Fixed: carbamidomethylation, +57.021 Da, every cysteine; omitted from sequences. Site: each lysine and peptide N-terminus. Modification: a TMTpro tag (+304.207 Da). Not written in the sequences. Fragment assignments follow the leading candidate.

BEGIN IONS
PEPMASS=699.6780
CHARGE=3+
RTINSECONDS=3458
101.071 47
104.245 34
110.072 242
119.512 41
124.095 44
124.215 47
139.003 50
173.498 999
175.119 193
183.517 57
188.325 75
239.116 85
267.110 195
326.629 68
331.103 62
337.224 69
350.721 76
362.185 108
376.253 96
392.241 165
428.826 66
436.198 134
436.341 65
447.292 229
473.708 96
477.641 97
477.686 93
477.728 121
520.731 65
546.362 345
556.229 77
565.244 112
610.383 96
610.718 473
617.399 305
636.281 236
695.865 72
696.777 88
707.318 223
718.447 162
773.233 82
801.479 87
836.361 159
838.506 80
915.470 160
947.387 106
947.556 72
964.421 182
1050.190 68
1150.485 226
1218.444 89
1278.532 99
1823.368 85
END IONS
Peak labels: 175.119 y1 | 436.198 y3 | 565.244 y4 | 636.281 y5 | 707.318 y6 | 836.361 y7 | 964.421 y8 | 1150.485 y10 | 1278.532 y11 | 376.253 b1 | 447.292 b2 | 546.362 b3 | 617.399 b4 | 718.447 b5 | 947.556 b7 | 947.387 y8-NH3 | 473.708 y8-H2O(2+) | 801.479 b6-H2O | 101.071 Q immonium
ID: AAVATTQGEQEAAETCR
Confidence: firm
PTMs: only the fixed ones
Elemental formula: C78[13C]7H142N24[15N]2O33S
Error: -0.3 ppm
Cleavages seen: 14 of 16
Protein: Nucleolar complex protein 2 homolog (Noc2l, Q9WV70)
Organism: Mus musculus
Precursor neutral mass: 2096.012 Da
Residues whose order the peaks leave open: G8-E9, T15-C16

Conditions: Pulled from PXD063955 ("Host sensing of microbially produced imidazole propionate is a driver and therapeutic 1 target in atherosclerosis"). The sample analysed here came from Mus musculus. Proteolysis was carried out with trypsin. The spectra come from Orbitrap Fusion, and fragmentation was by HCD.